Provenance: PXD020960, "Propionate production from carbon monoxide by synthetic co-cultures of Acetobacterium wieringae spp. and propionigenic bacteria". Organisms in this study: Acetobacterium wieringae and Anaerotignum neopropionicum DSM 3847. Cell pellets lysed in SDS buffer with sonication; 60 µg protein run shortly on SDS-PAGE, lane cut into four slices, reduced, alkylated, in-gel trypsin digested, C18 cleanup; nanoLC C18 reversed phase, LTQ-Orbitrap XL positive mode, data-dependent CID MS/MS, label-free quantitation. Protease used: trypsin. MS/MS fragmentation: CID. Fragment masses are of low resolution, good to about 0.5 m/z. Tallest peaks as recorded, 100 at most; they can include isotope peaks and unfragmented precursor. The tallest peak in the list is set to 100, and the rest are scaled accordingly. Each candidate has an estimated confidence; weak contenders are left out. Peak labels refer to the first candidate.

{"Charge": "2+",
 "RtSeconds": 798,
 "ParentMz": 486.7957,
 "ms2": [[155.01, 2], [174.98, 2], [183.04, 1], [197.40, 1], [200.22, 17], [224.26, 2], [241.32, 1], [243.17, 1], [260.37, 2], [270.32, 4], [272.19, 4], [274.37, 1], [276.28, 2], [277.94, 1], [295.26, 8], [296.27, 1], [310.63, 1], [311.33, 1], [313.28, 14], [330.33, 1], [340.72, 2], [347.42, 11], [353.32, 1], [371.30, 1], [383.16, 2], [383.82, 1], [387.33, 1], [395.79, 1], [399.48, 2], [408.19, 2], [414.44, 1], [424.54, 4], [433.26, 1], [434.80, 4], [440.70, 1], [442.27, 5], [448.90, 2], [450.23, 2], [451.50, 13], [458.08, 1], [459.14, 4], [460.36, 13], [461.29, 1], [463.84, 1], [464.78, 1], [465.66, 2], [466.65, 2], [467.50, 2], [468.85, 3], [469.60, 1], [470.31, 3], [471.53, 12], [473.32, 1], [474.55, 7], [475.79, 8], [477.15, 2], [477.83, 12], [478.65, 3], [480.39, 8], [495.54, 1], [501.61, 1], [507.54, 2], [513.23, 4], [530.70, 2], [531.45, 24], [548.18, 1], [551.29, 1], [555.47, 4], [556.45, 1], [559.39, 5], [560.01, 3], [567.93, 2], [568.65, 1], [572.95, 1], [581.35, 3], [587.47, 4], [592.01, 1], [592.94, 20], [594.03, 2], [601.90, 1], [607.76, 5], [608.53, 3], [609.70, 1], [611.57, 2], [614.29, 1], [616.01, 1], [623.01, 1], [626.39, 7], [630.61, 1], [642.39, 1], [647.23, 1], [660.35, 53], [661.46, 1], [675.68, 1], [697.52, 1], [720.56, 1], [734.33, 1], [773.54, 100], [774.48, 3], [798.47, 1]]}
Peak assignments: 347.42: y3 | 460.36: y4 | 531.45: y5 | 660.35: y6 | 773.54: y7 | 451.50: y8^2 | 200.22: b2 | 313.28: b3 | 626.39: b6 | 295.26: b3-18 | 477.83: precursor-18^2 | 461.29: y4 13C | 661.46: y6 13C | 774.48: y7 13C
Candidates, best first:
1. AKIEAIATR | 0.99
Modified residues: none; Error: +0.5 ppm; Bonds covered: 6 of 8; Order not shown by the fragments: A7-R9